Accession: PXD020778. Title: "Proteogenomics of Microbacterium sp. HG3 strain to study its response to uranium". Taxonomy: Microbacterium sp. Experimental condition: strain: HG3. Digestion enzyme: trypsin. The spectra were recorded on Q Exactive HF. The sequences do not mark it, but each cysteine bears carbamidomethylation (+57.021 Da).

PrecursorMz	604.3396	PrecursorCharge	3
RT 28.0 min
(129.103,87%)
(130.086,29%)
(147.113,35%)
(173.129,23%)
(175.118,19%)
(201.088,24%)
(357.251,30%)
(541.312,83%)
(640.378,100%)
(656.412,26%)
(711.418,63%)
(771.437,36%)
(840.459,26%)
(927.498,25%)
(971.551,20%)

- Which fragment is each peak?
  y1 at 147.113 | y3 at 357.251 | y6 at 656.412 | y7 at 771.437 | y9 at 971.551 | b5 at 541.312 | b6 at 640.378 | b7 at 711.418 | b8 at 840.459 | b9 at 927.498 | y1-H2O at 129.103 | y1-NH3 at 130.086 | AE internal at 201.088

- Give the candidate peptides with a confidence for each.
  * ARELAVAESLDNGKPIK	confident